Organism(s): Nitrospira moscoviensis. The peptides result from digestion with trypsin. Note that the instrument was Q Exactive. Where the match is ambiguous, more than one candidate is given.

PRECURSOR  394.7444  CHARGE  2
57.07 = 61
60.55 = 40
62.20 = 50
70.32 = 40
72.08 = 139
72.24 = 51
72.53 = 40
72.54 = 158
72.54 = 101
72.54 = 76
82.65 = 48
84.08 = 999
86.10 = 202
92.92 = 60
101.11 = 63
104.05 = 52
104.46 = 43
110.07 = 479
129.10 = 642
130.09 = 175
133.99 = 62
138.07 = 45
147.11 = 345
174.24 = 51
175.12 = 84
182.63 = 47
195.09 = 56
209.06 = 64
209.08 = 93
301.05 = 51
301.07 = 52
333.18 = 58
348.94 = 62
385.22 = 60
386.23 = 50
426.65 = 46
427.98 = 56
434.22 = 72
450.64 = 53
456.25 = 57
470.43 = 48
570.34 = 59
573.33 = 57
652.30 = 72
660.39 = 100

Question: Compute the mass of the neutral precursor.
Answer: The calculation (m/z − 1.00728) × 2 returns 787.474 Da.

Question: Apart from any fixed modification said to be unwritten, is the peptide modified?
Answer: The answer is no.

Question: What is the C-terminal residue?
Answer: K = lysine.

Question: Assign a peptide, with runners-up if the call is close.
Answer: KLLTGEK
Confidence in the match: 95%

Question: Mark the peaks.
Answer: 84.08 immonium K-NH3, 86.10 immonium L/I, 101.11 a1, 129.10 y1-H2O, 130.09 y1-NH3, 147.11 y1, 333.18 y3, 386.23 prec-NH3++, 434.22 y4, 660.39 y6

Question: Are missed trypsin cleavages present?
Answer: Count: 1. Location: after K1.

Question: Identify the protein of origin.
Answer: TIGR00266 family protein (NITMOv2_4561, A0A0K2GJ25), residues 55 to 61.

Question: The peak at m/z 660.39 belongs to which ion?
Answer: It is y6 at m/z 660.39: the last 6 residues (LLTGEK), charge 1+.